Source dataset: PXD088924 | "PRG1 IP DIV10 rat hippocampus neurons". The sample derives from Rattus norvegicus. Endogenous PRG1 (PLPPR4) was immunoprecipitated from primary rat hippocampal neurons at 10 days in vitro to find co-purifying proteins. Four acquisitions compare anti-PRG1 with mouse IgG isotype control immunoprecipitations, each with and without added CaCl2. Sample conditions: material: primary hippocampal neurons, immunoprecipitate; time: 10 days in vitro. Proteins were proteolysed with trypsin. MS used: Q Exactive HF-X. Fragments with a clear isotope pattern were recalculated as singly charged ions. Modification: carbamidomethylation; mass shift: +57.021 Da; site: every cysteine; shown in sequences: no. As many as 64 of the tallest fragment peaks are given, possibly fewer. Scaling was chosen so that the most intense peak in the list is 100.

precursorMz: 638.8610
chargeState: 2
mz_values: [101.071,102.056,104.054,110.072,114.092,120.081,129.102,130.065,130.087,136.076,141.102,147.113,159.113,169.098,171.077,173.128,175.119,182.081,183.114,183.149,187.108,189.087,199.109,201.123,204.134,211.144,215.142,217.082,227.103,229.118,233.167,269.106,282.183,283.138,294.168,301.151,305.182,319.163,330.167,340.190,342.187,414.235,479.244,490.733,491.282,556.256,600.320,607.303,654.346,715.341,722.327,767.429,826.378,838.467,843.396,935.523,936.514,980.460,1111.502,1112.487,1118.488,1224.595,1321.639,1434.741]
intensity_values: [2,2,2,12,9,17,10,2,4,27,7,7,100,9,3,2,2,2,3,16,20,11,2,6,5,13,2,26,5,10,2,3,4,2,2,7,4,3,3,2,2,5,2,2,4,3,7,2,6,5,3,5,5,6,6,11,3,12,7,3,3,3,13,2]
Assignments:
- y1, 147.113
- y3, 305.182
- y5, 491.282
- y6, 654.346
- y7, 767.429
- y8, 838.467
- y9, 935.523
- b2, 229.118
- y1-H2O, 129.102
- y1-NH3, 130.087
- y6-NH3++, 319.163
- a2, 201.123
- immonium Y, 136.076
Likeliest peptide: LDLPALYSVSAK
Probability correct: 99%
Formula: C59H97N13O18 | Theoretical neutral mass: 1275.7075 Da | Mass error: -0.0 ppm | Share of listed intensity explained: 21% | Source protein: ATPase family, AAA domain containing 2B (Atad2b, A0A0G2JX30) | Residues: 795-806 | Species: Rattus norvegicus | Neutral mass: 1275.707 Da